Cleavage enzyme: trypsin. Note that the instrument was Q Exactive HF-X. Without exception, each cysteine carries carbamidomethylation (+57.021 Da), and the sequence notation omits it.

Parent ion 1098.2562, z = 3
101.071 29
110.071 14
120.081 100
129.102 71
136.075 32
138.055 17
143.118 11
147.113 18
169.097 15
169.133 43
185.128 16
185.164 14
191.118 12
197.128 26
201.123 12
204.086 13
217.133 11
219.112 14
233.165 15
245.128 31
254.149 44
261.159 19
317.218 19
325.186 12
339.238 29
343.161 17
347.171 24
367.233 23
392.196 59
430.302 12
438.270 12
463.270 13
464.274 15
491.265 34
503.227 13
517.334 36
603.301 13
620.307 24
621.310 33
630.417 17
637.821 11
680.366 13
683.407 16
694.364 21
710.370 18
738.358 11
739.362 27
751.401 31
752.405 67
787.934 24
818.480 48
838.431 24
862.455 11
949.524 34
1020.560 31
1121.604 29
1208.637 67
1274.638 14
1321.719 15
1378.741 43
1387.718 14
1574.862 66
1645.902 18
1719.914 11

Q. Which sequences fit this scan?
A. VLKDQVNTFDNIFIAPVGISTAMGMISLGLK
Match probability: 99%
Other possibilities: none found

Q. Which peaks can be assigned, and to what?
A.
  101.071 immonium Q
  120.081 immonium F
  129.102 y1-H2O
  147.113 y1
  169.097 int AP
  169.133 int PV-CO
  185.128 int IA
  185.164 a2
  197.128 int PV
  201.123 int IS
  233.165 int IF-CO
  254.149 int PVG
  261.159 int IF
  317.218 y3
  325.186 int APVG
  343.161 int DQV
  367.233 int PVGI
  430.302 y4
  438.270 b4-H2O
  517.334 y5
  630.417 y6
  637.821 b11(2+)
  683.407 b6
  694.364 b12(2+)
  787.934 y16(2+)
  818.480 y8
  949.524 y9
  1020.560 y10
  1121.604 y11
  1208.637 y12
  1274.638 b11
  1321.719 y13
  1378.741 y14
  1387.718 b12
  1574.862 y16
  1645.902 y17

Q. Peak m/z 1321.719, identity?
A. That's y13 at m/z 1321.719, in other words the last 13 residues (ISTAMGMISLGLK), charge 1+.

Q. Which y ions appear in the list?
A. y1, y3, y4, y5, y6, y8, y9, y10, y11, y12, y13, y14, y16 and y17.

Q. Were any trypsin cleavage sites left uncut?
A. Yes, 1; the enzyme did not cut after K3.